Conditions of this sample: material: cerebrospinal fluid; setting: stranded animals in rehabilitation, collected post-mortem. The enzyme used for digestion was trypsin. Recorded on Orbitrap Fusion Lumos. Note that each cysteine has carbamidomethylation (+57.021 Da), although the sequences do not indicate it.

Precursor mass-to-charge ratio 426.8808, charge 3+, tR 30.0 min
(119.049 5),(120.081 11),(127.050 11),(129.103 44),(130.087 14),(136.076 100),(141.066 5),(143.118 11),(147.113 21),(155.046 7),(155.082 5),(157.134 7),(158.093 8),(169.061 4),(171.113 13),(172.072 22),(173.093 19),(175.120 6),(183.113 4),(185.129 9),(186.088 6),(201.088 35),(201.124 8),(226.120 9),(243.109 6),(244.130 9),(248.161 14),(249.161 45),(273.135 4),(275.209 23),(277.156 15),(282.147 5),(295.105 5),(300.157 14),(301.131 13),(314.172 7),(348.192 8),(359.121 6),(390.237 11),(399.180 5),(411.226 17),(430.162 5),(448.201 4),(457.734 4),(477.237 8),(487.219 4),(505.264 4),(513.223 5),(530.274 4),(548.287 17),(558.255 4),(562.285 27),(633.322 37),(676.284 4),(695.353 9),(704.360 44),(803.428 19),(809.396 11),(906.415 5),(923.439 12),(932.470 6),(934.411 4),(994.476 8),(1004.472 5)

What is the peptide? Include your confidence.
1. LGNANNFHYTK 0.99

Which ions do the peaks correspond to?
120.08 [Imm-F], 129.10 [y1-H2O], 130.09 [y1-NH3], 136.08 [Imm-Y], 143.12 [a2], 147.11 [y1], 171.11 [b2], 243.11 [int. GNA], 248.16 [y2], 399.18 [int. NFH], 411.23 [y3], 448.20 [int. FHY], 513.22 [int. NNFH], 530.27 [y4-H2O], 548.29 [y4], 558.26 [b10-NH3^2], 695.35 [y5], 809.40 [y6], 906.42 [y7-NH3], 923.44 [y7], 994.48 [y8]

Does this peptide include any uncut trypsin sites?
No, none.